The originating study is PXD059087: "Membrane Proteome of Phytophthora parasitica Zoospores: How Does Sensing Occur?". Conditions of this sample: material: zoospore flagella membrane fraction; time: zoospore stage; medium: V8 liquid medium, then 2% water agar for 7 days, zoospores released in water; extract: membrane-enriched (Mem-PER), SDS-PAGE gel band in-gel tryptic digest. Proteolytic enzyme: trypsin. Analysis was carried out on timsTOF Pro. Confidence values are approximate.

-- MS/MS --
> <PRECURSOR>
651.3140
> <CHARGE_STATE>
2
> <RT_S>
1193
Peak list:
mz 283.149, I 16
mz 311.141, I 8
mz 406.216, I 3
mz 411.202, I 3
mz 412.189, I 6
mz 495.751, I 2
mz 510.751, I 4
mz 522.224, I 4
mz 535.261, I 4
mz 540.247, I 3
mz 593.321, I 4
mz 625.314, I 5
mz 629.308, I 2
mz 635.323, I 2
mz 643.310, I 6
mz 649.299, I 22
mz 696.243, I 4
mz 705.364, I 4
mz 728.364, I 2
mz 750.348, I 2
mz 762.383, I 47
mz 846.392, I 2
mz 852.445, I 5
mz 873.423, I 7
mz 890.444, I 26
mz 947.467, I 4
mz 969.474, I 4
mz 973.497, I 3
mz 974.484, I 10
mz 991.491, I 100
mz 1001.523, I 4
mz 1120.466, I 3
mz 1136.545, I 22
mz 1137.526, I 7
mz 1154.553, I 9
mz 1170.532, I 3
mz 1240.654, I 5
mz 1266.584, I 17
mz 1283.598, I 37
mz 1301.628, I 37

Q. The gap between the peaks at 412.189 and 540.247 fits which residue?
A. Difference 128.058, in line with glutamine (Q) (residue mass 128.059).

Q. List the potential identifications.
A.
* FYTQLNEQMK | 99%

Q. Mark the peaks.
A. {"a2": 283.149, "b2": 311.141, "y3": 406.216, "b3": 412.189, "y4": 535.261, "b4": 540.247, "b5-H2O": 635.323, "y5": 649.299, "b6-NH3": 750.348, "y6": 762.383, "y7-NH3": 873.423, "y7": 890.444, "y8": 991.491, "y9-H2O": 1136.545, "y9": 1154.553, "precursor": 1301.628}

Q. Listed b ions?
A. b2, b3 and b4.

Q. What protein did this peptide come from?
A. non-specific serine/threonine protein kinase (AM588_10007629, A0A0W8D991), residues 529 to 538 (other genes whose proteins hold it: 1).

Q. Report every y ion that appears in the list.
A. y3, y4, y5, y6, y7, y8 and y9.